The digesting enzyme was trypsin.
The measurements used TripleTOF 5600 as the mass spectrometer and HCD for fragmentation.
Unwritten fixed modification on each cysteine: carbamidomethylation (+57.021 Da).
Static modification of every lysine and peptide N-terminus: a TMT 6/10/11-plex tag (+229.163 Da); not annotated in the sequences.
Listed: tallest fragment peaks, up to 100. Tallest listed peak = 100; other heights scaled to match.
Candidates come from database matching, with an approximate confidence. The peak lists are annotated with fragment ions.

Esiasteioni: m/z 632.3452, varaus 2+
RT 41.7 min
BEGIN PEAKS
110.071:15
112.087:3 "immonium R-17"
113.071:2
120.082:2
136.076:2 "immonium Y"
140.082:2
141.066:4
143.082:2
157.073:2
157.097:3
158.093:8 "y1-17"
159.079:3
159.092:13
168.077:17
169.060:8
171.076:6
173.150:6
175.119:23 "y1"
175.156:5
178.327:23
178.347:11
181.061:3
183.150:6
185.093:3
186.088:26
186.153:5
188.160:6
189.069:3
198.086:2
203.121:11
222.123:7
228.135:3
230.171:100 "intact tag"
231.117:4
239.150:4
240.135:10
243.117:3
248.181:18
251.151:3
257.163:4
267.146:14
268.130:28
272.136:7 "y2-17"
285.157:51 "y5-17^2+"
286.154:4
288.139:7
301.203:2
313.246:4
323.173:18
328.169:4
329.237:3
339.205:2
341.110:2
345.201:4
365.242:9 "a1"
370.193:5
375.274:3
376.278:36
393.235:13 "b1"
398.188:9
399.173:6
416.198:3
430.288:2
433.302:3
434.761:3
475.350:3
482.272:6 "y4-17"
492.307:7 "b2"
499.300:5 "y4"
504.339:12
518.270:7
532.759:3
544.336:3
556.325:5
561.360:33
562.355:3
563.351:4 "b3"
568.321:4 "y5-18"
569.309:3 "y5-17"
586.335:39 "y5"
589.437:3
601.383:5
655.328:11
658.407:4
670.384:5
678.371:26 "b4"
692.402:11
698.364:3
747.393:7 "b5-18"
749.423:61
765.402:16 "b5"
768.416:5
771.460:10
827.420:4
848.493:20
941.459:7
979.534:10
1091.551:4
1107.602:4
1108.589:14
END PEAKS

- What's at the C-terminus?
  Arginine (R)

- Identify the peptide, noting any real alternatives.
  - YVADSPINR: 0.90

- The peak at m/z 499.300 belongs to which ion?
  Ion y4 is the peak at m/z 499.300: the last 4 residues (PINR), charge 1+.

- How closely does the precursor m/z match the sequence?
  Theory gives m/z 632.3484; the error is then -5.0 ppm.

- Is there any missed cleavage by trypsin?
  Count: 0.